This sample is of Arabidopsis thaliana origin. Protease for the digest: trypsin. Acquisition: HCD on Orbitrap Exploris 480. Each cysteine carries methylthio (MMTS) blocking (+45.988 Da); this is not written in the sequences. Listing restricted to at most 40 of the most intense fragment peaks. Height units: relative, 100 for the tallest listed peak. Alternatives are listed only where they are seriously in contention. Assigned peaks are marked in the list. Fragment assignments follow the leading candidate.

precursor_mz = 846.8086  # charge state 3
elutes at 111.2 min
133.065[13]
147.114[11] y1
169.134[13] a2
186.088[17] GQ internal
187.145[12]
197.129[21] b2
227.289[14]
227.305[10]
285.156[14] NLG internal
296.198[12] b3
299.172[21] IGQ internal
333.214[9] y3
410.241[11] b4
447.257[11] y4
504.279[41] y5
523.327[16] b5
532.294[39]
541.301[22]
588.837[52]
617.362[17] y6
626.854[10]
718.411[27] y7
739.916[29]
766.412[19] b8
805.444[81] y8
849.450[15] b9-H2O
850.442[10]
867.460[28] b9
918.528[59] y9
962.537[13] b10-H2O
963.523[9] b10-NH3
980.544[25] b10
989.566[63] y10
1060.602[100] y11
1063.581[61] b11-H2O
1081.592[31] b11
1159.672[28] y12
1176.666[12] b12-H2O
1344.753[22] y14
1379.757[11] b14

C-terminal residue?
Lysine, K.

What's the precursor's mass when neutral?
The m/z less the proton mass (1.00728), all multiplied by 3, is 2537.404 Da.

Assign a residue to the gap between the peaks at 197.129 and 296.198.
The observed gap, 99.069, agrees with the residue mass of valine (V), 99.068.

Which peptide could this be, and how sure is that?
PVVNLGGETLTIGQVAAISTIGNSVK
Chance of being right: 0.99